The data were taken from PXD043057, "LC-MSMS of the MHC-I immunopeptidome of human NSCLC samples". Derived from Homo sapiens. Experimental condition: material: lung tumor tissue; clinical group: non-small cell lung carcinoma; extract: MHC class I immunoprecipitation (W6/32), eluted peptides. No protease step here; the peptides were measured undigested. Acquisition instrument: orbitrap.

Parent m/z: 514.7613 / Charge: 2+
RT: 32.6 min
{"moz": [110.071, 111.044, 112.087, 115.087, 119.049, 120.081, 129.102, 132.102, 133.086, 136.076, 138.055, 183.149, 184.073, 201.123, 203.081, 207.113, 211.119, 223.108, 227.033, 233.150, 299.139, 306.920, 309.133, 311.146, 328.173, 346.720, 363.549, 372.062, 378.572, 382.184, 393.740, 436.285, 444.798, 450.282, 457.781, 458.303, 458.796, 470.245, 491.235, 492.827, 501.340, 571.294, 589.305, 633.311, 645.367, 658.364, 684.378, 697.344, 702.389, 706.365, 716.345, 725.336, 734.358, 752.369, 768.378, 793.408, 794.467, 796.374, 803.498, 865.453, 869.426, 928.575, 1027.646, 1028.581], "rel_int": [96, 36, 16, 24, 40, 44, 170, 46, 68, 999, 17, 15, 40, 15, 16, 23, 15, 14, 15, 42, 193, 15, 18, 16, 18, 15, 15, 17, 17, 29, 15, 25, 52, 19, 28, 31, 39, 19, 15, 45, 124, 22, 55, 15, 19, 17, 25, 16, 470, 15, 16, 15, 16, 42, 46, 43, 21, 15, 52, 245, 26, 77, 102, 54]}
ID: YYGNRAATL (prob. 0.99)
Mods: none
Chemical formula: C46H69N13O14
Explained intensity: 55%
Bonds covered: 6 of 8
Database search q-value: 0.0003
From protein: DnaJ homolog subfamily C member 7 (DNAJC7, Q99615)
Observed mass: 1027.508 Da
Assignments: 112.09 Imm-R-NH3; 132.10 y1+; 136.08 Imm-Y; 233.15 y2+; 299.14 a2+; 328.17 int GNR; 491.24 int YGNR; 645.37 y6+; 684.38 y7-H2O+; 697.34 a6+; 702.39 y7+; 725.34 b6+; 768.38 a7+; 796.37 b7+; 865.45 y8+